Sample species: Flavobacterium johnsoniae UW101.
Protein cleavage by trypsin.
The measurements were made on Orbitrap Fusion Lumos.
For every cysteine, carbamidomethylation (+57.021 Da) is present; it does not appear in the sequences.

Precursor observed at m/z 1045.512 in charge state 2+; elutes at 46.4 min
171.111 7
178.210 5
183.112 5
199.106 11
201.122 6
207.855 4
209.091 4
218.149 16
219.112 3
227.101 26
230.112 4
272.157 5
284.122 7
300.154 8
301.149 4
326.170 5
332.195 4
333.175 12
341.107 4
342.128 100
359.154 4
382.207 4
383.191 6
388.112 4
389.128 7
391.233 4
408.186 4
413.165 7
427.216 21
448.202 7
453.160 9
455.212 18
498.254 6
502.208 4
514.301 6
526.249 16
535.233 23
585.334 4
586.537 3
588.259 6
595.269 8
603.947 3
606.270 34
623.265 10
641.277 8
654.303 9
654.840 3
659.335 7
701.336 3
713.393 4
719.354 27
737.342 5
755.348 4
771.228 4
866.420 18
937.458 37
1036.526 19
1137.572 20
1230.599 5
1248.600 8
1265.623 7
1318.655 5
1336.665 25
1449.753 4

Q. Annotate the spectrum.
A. 218.149: y2, 333.175: y3, 448.202: y4, 535.233: y5, 606.270: y6, 719.354: y7, 866.420: y8, 937.458: y9, 1036.526: y10, 1137.572: y11, 1265.623: y12, 1336.665: y13, 1449.753: y14, 171.111: b2, 300.154: b3, 526.249: b5, 641.277: b6, 201.122: y2-NH3, 588.259: y6-H2O, 701.336: y7-H2O, 1248.600: y12-NH3, 1318.655: y13-H2O, 623.265: b6-H2O, 272.157: a3, 498.254: a5, 199.106: EP-CO internal, 209.091: EP-H2O internal, 219.112: AF internal, 227.101: EP internal, 230.112: QT internal, 284.122: GEP internal, 301.149: AQT internal, 332.195: AFL internal, 342.128: PED internal, 389.128: ASDD internal, 413.165: GEPE internal, 455.212: PEDI internal, 654.303: PEDIAQ internal

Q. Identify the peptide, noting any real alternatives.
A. LGEPEDIAQTVAFLASDDAK (prob. 0.99)

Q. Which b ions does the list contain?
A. b2, b3, b5 and b6.